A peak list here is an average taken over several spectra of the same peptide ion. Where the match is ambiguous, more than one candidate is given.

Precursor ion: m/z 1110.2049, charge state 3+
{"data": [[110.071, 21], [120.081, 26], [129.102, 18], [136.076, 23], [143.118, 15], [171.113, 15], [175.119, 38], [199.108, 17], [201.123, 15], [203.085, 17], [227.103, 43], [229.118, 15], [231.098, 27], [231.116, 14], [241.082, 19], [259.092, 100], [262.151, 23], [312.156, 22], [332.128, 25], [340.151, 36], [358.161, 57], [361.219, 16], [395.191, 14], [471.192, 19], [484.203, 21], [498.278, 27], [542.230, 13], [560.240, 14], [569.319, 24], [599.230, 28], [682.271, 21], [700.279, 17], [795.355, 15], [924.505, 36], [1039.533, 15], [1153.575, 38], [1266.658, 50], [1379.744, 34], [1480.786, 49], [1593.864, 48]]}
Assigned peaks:
ion	m/z
H immonium	110.071
Y immonium	136.076
y1	175.119
int(PE-CO)	199.108
int(EV-CO)	201.123
int(MA)	203.085
int(PE)	227.103
int(EV)	229.118
a2	231.098
int(VM)	231.116
b2-H2O	241.082
b2	259.092
y2	262.151
int(MAE)	332.128
b3-H2O	340.151
b3	358.161
y3	361.219
b4-H2O	471.192
int(PEAGE)	484.203
y4	498.278
b5-H2O	542.230
b5	560.240
y5	569.319
int(PEAGED)	599.230
y8	924.505
y9	1039.533
y10	1153.575
y11	1266.658
y12	1379.744
y13	1480.786
y14	1593.864
Top candidate: EEVMAEYAPEAGEDTILTLLNDNQLAHVSR [99%]
Mods: none; Elemental formula: C142H226N38O52S; Calculated mass: 3327.5929 Da; From protein: Protein AroM (aroM, P0AE28); Taxon: Escherichia coli; Order not shown by the fragments: M4-A5, E6-I16, N23-L25

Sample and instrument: Source organism: Escherichia coli. Fragmentation was carried out by HCD.